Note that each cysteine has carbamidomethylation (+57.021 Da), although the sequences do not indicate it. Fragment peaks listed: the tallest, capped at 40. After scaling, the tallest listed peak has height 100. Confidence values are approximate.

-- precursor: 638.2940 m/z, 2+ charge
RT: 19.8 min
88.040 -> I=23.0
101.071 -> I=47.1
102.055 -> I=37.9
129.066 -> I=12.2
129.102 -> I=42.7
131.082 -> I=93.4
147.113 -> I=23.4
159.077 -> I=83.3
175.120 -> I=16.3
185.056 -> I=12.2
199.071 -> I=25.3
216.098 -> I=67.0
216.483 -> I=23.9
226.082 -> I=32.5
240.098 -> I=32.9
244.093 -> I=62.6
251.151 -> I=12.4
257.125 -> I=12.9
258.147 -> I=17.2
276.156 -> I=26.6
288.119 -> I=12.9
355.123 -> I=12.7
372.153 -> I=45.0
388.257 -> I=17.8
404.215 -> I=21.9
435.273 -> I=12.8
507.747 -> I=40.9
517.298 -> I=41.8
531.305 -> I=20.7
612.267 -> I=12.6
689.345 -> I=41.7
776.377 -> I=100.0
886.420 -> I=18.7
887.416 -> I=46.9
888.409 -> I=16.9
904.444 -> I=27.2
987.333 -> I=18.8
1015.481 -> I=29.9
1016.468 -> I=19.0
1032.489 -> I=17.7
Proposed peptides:
#1 NEQQSGDLQEK, 0.99
Monoisotopic mass: 1274.5739 Da
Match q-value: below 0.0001
Measured neutral mass: 1274.573 Da
Order not shown by the fragments: N1-E2, G6-D7
Peak assignments:
88.04: D immonium
101.07: Q immonium
102.06: E immonium
129.10: y1-H2O
147.11: y1
216.10: a2
226.08: b2-H2O
244.09: b2
257.13: int(QQ)
258.15: y2-H2O
276.16: y2
355.12: b3-NH3
372.15: b3
404.22: y3
507.75: y9-H2O++
517.30: y4
689.35: y6
776.38: y7
886.42: y8-H2O
887.42: y8-NH3
904.44: y8
1015.48: y9-NH3
1032.49: y9

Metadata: The proteins had been digested by trypsin. Instrument: Q Exactive HF-X, HCD.